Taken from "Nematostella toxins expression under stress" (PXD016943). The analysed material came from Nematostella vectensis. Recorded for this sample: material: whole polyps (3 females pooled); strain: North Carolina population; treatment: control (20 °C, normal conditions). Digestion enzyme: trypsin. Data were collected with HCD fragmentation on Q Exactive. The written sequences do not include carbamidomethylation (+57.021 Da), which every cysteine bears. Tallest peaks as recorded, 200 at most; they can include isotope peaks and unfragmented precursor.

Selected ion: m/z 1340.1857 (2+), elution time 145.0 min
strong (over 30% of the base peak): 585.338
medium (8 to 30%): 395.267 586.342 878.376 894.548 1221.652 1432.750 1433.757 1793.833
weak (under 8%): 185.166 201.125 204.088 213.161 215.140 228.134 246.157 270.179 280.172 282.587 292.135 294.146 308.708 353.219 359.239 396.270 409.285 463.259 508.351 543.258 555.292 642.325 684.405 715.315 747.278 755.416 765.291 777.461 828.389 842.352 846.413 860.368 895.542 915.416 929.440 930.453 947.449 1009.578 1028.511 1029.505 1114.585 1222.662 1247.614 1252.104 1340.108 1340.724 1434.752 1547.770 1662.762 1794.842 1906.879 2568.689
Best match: VLLSICSLMDDPNPDDPLVPEIAR (confidence 0.90)
Elemental formula: C116H191N29O39S2
Monoisotopic mass: 2678.3295 Da
Precursor mass error: +10.2 ppm
Explained intensity: 69%
Bonds covered: 11 of 23
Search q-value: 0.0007
From protein: E2 ubiquitin-conjugating enzyme (NEMVEDRAFT_v1g236730, A7RXR8)
Protein positions: 102-125
Order not fixed by the main ion series: V1-L2, L3-L8, M9-D10, P12-N13, P14-D15, P17-L18, P20-E21, A23-R24
Peaks accounted for: y2 at 246.157, y3 at 359.239, y5 at 585.338, y6 at 684.405, y8 at 894.548, y9 at 1009.578, y11 at 1221.652, y13 at 1432.750, y14 at 1547.770, y16 at 1793.833, b2 at 213.161, b11 at 1247.614, b4-H2O at 395.267, b5-H2O at 508.351, b7-H2O at 755.416, b10-H2O at 1114.585, a2 at 185.166, LS internal at 201.125, b4-H2O+i at 396.270, y5+i at 586.342, y11+i at 1222.662, y13+i at 1433.757, y13+2i at 1434.752, y16+i at 1794.842